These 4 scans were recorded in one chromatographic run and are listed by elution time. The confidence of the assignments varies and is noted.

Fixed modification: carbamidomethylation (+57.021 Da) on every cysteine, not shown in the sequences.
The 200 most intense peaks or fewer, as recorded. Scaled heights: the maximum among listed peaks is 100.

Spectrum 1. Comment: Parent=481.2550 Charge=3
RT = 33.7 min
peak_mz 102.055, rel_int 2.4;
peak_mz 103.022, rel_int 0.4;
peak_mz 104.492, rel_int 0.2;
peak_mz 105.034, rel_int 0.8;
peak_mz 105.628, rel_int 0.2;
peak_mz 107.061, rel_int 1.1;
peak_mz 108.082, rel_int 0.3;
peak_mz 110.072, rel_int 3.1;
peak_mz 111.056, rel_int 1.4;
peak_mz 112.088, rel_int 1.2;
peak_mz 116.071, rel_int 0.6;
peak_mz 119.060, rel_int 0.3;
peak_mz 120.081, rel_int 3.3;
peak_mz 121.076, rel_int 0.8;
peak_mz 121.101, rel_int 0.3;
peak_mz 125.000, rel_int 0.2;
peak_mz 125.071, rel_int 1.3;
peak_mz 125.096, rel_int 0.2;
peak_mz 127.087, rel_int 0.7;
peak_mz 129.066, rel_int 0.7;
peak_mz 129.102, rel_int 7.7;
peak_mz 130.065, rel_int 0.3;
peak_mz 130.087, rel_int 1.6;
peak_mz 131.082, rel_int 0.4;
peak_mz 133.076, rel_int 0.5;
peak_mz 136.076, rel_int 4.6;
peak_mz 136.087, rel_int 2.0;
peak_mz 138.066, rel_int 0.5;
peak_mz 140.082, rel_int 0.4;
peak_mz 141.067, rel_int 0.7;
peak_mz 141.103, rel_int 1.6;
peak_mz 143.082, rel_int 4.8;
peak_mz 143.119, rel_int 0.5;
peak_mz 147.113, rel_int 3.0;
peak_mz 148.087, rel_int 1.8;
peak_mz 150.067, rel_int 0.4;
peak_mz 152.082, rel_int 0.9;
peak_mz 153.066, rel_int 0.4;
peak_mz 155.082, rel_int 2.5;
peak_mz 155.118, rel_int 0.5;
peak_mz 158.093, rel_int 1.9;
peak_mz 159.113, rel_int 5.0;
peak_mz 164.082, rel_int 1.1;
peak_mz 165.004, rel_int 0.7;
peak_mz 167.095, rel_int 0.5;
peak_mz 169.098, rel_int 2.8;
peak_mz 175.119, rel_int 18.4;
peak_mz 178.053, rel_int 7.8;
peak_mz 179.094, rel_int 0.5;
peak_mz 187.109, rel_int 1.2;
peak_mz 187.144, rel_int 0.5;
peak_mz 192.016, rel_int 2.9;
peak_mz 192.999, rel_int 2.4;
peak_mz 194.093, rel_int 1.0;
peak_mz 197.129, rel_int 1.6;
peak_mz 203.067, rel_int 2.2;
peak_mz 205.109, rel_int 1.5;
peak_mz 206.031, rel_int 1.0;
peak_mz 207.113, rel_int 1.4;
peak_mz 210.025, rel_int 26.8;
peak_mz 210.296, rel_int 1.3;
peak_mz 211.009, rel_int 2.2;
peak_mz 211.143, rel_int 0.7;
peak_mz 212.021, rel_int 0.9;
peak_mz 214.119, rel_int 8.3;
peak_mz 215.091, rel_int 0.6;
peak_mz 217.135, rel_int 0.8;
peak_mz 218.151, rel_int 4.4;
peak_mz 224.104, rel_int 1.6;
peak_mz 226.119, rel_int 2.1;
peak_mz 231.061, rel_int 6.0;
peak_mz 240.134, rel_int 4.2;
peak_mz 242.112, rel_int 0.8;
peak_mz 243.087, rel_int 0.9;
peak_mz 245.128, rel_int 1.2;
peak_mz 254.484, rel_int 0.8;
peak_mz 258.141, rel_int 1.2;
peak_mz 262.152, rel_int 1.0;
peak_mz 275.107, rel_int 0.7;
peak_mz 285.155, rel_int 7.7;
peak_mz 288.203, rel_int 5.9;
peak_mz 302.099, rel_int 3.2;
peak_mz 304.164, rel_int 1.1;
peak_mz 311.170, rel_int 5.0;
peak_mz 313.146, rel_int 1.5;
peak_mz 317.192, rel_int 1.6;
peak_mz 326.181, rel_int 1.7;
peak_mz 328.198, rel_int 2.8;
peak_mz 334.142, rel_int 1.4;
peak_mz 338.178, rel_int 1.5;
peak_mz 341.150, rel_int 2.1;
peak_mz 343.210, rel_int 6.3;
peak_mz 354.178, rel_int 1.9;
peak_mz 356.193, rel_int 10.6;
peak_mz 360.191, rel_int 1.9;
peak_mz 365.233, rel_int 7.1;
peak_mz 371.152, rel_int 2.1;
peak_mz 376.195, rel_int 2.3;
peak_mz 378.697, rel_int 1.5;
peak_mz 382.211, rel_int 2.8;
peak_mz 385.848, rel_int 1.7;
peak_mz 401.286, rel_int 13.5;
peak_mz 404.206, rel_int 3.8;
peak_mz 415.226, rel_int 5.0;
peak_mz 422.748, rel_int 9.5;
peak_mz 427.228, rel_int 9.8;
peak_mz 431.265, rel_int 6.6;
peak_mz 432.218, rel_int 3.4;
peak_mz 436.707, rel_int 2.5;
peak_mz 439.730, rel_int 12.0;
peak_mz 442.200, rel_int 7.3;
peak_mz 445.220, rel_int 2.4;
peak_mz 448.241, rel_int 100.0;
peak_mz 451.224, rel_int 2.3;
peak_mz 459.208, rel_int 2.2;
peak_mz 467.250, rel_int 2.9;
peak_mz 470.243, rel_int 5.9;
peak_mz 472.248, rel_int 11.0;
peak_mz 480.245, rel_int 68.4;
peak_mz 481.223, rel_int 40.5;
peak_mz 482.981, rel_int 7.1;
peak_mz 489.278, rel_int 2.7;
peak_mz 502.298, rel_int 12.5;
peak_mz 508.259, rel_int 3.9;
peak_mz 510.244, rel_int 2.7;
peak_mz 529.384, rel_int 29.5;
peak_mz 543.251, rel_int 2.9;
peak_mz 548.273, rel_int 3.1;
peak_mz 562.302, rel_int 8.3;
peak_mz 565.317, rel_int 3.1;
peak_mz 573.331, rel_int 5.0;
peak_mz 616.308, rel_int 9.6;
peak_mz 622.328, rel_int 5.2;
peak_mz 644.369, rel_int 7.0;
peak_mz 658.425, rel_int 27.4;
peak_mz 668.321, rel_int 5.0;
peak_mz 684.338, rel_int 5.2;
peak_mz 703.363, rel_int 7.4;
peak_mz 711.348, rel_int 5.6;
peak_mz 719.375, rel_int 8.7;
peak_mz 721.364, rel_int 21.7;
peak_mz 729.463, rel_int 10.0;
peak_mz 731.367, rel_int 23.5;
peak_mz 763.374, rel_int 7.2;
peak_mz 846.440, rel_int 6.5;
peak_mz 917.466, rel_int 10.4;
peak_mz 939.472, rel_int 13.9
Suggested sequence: AAAAAAPGSEAAAAAAAK as its M+1 isotope
Posterior probability: 0.90
Residues whose order the peaks leave open: G8-E10
Annotation: 147.113 = y(1), 218.151 = y(2), 431.265 = y(5), 502.298 = y(6), 573.331 = y(7), 644.369 = y(8), 917.466 = y(11), 143.082 = b(2), 214.119 = b(3), 285.155 = b(4), 356.193 = b(5), 427.228 = b(6), 129.102 = y(1)-18, 130.087 = y(1)-17, 378.697 = y(9)-17(2+), 125.071 = b(2)-18, 338.178 = b(5)-18, 328.198 = a(5), 102.055 = E immonium

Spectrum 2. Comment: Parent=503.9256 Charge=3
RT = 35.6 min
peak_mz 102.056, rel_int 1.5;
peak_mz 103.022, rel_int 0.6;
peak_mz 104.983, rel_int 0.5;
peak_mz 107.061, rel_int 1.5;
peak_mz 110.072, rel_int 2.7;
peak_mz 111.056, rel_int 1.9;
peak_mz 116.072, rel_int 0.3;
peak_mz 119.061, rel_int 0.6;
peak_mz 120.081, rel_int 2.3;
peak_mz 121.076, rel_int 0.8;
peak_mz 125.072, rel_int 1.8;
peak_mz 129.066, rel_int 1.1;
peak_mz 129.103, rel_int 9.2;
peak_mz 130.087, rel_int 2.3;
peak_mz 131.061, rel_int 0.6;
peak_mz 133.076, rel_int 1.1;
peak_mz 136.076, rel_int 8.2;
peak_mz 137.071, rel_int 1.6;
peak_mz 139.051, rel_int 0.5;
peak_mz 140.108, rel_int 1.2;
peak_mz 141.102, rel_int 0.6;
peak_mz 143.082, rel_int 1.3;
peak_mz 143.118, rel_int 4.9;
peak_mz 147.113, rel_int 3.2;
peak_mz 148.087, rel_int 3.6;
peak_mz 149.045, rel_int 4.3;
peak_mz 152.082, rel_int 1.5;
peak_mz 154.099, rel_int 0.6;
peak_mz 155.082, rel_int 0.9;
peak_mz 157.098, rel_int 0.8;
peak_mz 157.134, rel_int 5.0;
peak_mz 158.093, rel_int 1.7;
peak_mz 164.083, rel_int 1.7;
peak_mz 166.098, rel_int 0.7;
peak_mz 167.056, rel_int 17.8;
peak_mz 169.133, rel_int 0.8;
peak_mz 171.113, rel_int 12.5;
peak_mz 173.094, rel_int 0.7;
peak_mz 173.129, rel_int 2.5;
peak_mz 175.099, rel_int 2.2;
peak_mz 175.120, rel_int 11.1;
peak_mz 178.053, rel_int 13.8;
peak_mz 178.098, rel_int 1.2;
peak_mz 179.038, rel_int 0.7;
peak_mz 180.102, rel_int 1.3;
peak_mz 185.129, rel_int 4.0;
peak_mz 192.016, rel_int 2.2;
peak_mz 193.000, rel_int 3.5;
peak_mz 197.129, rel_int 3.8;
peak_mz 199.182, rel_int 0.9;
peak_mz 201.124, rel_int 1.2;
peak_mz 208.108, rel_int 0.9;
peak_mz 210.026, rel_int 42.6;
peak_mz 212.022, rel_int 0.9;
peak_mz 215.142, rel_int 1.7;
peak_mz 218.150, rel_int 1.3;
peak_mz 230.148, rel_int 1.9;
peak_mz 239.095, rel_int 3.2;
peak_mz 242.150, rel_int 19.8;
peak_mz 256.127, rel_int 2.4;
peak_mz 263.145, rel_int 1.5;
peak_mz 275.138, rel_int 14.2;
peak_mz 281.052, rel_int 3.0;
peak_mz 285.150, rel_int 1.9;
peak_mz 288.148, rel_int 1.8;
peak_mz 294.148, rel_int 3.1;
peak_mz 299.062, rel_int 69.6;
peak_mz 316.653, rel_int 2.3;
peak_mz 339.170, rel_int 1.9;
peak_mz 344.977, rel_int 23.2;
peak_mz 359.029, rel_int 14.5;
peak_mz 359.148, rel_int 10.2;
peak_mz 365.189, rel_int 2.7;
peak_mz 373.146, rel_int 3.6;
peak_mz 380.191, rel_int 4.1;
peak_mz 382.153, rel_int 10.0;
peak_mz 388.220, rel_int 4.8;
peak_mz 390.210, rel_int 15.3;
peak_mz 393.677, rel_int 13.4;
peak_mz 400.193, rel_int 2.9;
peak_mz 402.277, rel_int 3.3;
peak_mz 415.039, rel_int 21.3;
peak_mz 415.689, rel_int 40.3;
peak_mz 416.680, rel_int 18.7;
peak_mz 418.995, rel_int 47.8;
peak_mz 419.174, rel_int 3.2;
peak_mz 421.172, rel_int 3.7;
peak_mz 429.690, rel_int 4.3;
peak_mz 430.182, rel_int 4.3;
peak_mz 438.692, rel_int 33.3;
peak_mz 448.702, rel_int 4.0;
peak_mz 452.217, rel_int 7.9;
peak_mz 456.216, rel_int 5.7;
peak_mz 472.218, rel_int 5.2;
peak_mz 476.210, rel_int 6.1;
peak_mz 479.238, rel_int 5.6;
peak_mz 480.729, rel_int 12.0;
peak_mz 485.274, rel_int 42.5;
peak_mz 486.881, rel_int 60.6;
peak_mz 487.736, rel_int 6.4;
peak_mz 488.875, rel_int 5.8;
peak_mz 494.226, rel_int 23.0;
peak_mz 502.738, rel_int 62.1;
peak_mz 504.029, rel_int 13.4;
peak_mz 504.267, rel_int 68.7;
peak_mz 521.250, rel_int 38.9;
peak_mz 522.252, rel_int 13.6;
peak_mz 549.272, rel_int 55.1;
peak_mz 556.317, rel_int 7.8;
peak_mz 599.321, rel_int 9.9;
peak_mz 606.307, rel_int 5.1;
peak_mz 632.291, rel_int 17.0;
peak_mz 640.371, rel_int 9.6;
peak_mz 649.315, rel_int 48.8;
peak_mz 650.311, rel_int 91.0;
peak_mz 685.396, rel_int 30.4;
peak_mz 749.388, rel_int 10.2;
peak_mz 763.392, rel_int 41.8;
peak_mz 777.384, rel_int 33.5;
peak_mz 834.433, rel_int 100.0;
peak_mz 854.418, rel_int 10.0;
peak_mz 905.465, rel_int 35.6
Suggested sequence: M[Oxidation]SKEITALAPSAM[Oxidation]K
Posterior probability: 0.60
Annotation: 147.113 = y(1), 294.148 = y(2), 365.189 = y(3), 452.217 = y(4), 549.272 = y(5), 275.138 = y(5)(2+), 777.384 = b(7), 129.103 = y(1)-18, 130.087 = y(1)-17, 230.148 = y(2)-64, 388.220 = y(4)-64, 485.274 = y(5)-64, 380.191 = b(7)-18(2+), 749.388 = a(7), 102.056 = E immonium

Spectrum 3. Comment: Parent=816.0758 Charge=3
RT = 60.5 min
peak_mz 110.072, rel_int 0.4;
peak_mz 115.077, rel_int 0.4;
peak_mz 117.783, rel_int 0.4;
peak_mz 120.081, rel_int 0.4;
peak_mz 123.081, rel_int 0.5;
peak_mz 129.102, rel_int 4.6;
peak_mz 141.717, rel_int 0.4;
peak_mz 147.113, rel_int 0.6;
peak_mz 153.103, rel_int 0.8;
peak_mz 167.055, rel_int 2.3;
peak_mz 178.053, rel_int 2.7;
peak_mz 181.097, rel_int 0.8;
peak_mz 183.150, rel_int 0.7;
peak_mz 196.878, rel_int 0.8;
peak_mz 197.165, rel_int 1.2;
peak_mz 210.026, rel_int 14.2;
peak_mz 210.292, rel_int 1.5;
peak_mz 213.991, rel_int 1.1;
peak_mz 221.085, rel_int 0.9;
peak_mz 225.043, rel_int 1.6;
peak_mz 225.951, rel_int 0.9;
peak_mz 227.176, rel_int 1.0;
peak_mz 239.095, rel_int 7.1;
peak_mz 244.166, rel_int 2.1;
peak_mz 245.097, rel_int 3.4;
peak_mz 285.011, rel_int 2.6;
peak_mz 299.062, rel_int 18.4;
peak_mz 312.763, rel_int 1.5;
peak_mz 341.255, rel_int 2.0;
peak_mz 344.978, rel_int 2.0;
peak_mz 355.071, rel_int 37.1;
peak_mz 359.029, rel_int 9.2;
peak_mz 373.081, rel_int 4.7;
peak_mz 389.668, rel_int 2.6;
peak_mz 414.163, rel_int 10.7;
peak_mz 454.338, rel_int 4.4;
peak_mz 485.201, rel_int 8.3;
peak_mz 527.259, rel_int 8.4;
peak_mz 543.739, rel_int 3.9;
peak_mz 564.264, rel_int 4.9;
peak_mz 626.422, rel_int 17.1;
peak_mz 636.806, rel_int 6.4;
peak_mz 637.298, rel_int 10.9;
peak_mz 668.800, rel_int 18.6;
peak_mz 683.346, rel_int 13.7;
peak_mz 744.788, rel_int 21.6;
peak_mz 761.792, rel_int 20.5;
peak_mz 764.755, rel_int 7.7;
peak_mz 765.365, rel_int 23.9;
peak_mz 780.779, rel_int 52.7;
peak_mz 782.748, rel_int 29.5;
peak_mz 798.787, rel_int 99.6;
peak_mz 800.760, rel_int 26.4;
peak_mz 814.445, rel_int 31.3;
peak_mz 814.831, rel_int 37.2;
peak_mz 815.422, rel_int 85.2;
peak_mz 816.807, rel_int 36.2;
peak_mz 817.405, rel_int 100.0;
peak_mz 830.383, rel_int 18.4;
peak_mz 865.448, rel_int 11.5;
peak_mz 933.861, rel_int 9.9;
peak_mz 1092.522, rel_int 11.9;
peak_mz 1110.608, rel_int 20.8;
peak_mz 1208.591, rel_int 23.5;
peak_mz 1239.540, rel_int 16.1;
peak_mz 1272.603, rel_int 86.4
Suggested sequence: KVIITAPSNDAPM[Oxidation]YVM[Oxidation]GVNHEK
Posterior probability: 0.90
Residues whose order the peaks leave open: K1-I3, T5-A6, P7-A11, Y14-V15, G17-V18, N19-E21
Annotation: 147.113 = y(1), 527.259 = y(4), 683.346 = y(6), 830.383 = y(7), 1092.522 = y(9), 1239.540 = y(10), 668.800 = y(11)(2+), 341.255 = b(3), 454.338 = b(4), 626.422 = b(6), 1110.608 = b(11), 129.102 = y(1)-18, 865.448 = y(8)-64, 1272.603 = y(11)-64, 636.806 = y(11)-64(2+), 110.072 = H immonium

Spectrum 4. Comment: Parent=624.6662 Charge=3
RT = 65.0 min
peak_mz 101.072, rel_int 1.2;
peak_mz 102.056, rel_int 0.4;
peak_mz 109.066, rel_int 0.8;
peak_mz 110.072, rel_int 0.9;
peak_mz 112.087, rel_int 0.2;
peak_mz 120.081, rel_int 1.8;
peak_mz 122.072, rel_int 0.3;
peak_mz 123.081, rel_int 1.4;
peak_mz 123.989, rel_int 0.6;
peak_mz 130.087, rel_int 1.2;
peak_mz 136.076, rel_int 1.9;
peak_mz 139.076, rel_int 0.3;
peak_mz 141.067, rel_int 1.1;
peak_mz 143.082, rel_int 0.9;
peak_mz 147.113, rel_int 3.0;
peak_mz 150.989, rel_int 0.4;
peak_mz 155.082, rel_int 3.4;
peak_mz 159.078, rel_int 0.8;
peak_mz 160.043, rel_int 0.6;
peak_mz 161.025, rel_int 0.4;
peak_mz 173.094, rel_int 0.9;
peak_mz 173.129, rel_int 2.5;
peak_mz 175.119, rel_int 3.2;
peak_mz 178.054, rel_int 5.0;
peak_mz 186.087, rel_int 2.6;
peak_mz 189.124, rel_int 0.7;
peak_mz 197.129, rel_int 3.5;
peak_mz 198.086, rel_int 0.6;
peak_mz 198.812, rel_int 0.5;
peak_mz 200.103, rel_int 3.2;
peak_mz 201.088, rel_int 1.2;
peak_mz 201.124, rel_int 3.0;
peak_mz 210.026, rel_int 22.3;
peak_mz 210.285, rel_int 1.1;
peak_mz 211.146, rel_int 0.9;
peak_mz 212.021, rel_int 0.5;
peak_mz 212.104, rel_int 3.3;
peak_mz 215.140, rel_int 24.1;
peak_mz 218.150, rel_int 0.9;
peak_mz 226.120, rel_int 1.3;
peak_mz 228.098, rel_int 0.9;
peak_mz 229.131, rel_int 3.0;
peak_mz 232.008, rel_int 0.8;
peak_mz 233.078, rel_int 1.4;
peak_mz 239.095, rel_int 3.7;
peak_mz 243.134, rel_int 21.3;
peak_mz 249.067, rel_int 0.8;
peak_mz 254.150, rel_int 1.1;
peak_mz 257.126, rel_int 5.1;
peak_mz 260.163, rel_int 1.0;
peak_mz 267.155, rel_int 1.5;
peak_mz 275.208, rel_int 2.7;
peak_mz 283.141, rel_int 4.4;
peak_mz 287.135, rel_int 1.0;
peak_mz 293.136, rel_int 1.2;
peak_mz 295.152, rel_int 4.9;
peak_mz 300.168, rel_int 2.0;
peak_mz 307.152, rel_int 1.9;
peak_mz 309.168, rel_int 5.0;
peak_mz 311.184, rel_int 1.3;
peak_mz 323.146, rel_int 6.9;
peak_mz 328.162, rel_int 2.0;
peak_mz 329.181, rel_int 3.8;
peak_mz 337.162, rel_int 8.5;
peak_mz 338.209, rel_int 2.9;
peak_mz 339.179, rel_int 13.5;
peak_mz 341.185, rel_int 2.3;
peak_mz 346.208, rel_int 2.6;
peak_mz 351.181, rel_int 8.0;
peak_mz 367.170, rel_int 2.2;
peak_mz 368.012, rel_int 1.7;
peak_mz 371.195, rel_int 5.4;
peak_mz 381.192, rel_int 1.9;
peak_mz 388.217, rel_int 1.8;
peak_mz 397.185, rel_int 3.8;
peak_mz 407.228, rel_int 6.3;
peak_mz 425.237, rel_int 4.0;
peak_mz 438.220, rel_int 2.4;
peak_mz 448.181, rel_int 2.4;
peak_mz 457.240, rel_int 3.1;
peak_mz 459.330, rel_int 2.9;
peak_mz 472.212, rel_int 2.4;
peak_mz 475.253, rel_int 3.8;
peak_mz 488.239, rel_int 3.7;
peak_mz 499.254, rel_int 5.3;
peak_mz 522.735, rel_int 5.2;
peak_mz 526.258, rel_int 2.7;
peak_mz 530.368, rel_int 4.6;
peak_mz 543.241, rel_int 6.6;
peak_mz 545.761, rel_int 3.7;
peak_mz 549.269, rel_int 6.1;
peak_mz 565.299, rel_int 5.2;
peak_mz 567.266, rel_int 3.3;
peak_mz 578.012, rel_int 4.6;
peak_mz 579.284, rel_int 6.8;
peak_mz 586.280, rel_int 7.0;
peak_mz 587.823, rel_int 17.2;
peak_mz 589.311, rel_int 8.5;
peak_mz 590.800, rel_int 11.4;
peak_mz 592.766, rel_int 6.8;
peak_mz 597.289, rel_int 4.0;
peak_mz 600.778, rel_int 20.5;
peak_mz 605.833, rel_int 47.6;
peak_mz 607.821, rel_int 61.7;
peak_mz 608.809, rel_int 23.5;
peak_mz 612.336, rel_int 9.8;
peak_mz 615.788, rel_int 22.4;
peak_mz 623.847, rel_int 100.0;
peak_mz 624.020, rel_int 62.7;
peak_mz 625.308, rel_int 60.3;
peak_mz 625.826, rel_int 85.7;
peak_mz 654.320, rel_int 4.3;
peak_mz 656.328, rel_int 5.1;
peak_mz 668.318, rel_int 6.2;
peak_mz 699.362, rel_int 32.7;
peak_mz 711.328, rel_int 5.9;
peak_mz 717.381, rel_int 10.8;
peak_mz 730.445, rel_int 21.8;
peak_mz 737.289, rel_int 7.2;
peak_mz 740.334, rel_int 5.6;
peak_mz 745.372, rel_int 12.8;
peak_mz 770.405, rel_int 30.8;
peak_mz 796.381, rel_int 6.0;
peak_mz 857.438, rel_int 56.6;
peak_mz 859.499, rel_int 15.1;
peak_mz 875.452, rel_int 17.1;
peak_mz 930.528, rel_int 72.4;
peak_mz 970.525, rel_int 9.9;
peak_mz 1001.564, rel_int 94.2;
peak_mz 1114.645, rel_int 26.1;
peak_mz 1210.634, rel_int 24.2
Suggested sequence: AGAGAGAGTGSLAAEEAAALKK
Posterior probability: 0.99
Residues whose order the peaks leave open: A1-A3, G6-S11, A14-E15, E16-A17, A19-L20
Annotation: 147.113 = y(1), 275.208 = y(2), 459.330 = y(4), 530.368 = y(5), 730.445 = y(7), 930.528 = y(9), 1001.564 = y(10), 1114.645 = y(11), 200.103 = b(3), 257.126 = b(4), 328.162 = b(5), 130.087 = y(1)-17, 367.170 = b(6)-18, 740.334 = b(11)-18, 101.072 = a(2), 229.131 = a(4), 300.168 = a(5), 186.087 = int. GAG, 287.135 = int. GAGT, 329.181 = int. GSLA, 102.056 = E immonium

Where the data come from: The sample originates from Chlamydomonas reinhardtii. Lipid droplets were isolated from nitrogen-starved Chlamydomonas reinhardtii wild type and two abhd1 insertional knockout mutants. Label-free proteomics compares the LD protein composition between the mutants and wild type, with three replicates each. Conditions of this sample: material: isolated lipid droplets; treatment: nitrogen starvation; genotype: abhd1-2 knockout. Digestion protease: trypsin. MS/MS acquired on Q Exactive HF.